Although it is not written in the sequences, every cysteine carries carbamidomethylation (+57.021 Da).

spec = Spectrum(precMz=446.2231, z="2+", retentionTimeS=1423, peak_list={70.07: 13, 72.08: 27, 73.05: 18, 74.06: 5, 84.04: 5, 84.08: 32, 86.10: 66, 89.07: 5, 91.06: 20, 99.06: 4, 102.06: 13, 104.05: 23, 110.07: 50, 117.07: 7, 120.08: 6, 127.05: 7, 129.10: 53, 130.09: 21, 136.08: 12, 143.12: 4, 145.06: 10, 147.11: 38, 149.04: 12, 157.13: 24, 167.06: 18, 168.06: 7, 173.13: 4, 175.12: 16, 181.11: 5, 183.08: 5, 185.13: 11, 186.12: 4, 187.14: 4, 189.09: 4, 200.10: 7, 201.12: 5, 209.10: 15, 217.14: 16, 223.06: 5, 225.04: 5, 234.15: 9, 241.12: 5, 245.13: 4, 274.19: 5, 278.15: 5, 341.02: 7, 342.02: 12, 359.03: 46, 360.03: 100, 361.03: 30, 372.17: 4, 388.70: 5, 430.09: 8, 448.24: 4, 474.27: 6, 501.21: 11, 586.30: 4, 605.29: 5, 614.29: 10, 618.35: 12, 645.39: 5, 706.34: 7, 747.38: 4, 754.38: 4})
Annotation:
- y1, 147.11
- y2, 278.15
- y6, 754.38
- b2, 209.10
- b3, 372.17
- b4, 501.21
- b5, 614.29
- y1-H2O, 129.10
- y1-NH3, 130.09
- a2, 181.11
- a5, 586.30
- E-H2O immonium, 84.04
- K-NH3 immonium, 84.08
- L/I immonium, 86.10
- E immonium, 102.06
- M immonium, 104.05
- H immonium, 110.07
- Y immonium, 136.08
Proposed peptide: HAYEIMK [99%]
Modified residues: none
Chemical formula: C40H62N10O11S
Calculated monoisotopic mass: 890.4320 Da
Matched intensity: 40%
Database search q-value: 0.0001

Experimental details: Digestion was done with trypsin.